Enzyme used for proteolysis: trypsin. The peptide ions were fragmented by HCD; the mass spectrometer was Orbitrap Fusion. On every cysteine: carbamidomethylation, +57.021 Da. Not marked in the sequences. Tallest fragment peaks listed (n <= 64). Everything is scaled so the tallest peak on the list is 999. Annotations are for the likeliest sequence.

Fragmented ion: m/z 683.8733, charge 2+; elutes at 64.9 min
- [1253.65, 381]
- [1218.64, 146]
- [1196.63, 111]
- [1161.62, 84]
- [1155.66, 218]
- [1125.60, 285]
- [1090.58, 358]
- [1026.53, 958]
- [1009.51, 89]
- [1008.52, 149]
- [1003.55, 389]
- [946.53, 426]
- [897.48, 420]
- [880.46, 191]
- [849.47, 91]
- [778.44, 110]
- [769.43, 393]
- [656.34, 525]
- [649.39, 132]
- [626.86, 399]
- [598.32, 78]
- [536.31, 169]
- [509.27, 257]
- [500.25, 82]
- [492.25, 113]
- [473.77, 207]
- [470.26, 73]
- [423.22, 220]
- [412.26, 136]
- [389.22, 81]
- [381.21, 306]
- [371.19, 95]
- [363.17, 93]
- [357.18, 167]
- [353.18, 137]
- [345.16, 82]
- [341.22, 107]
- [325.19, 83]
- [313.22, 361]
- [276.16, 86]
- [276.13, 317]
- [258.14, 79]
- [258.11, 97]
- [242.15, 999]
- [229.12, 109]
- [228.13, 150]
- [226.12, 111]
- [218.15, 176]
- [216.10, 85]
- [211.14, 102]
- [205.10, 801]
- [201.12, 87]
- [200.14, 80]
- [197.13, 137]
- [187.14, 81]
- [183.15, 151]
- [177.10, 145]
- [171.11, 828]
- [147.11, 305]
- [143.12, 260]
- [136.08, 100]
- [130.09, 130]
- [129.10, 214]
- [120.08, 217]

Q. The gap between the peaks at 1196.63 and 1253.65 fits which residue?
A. Gap of 57.02 observed, consistent with residue mass 57.02 for glycine (G).

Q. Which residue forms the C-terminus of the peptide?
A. K, lysine.

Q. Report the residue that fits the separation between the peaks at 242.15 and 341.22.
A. Difference 99.07, in line with valine (V) (residue mass 99.07).

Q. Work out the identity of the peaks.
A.
m/z 120.08: imm(F)
m/z 129.10: y1-H2O
m/z 130.09: y1-NH3
m/z 136.08: imm(Y)
m/z 143.12: a2
m/z 147.11: y1
m/z 171.11: b2
m/z 200.14: y2-H2O
m/z 201.12: y2-NH3
m/z 218.15: y2
m/z 228.13: int GAV
m/z 229.12: int VE
m/z 242.15: b3
m/z 258.11: int EQ
m/z 313.22: a4
m/z 341.22: b4
m/z 353.18: int EQL-H2O
m/z 357.18: int VEQ
m/z 371.19: int EQL
m/z 381.21: y3
m/z 389.22: int QLF
m/z 470.26: b5
m/z 492.25: y4-NH3
m/z 509.27: y4
m/z 598.32: b6
m/z 656.34: y5
m/z 769.43: y6
m/z 880.46: y7-NH3
m/z 897.48: y7
m/z 1008.52: y8-H2O
m/z 1009.51: y8-NH3
m/z 1026.53: y8
m/z 1125.60: y9
m/z 1196.63: y10
m/z 1253.65: y11

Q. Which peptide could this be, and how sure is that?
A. IGAVEQLFQYAK 99%
Likely co-fragmented peptide: FGASGPAELLFEK (2+, m/z 683.36): b2 205.10, b3 276.13, y2 276.16, b4 363.17, y3 423.22, y4 536.31, y5 649.39, y6 778.44, y7 849.47, y8 946.53, y9 1003.55, y10 1090.58, y11 1161.62, y12 1218.64